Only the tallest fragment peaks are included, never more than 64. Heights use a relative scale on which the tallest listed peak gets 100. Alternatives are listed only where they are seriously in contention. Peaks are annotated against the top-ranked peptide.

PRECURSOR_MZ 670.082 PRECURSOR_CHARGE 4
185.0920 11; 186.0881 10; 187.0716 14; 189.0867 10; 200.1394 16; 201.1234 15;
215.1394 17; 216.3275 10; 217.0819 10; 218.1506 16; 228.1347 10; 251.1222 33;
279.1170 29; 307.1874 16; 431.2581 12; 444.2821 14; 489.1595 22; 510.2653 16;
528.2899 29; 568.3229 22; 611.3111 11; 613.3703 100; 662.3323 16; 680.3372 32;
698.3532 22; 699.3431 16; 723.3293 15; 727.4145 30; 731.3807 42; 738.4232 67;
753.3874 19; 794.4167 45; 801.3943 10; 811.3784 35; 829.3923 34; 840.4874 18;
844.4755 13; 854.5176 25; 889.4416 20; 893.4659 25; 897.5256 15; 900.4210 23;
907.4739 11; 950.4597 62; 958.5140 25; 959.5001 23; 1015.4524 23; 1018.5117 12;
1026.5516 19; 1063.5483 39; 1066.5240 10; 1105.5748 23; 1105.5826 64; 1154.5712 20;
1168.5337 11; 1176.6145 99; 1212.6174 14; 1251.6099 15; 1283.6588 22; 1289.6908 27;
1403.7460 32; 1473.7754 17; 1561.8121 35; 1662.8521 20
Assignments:
mz,ion
218.1506,y2+ +AK
431.2581,y4+ +NV
568.3229,y5+ +H
731.3807,y6+ +Y
844.4755,y7+ +L
958.5140,y8+ +N
1105.5826,y9+ +F
1176.6145,y10+ +A
1289.6908,y11+ +L
1403.7460,y12+ +N
1561.8121,y14+ +SA
1662.8521,y15+ +T
889.4416,y16++ +D
201.1234,b2+ +LS
510.2653,b5+ +THA
611.3111,b6+ +T
698.3532,b7+ +S
829.3923,b8+ +M
900.4210,b9+ +A
1015.4524,b10+ +D
200.1394,y2-H2O+
680.3372,b7-H2O+
811.3784,b8-H2O+
801.3943,a8+
186.0881,int. AN
187.0716,int. AD
189.0867,int. ST
217.0819,int. DT
228.1347,int. NL
Proposed peptide: LSTHATSMADTSANLAFNLYHNVAK
Est. probability: 99%
Modifications: none
Molecular formula: C116H181N33O38S
Explained intensity: 45%
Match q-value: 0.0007
Residues the ladder does not order: L1-S2, T3-A5, S12-A13, N22-V23, A24-K25

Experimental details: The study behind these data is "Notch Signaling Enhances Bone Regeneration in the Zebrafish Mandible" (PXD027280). Taxon: Danio rerio. Sample details: material: regenerating mandible tissue. The proteins were cleaved with trypsin. Spectra from Q Exactive HF. The peak lists were processed by MaxQuant, which moves fragments of known charge to their 1+ m/z.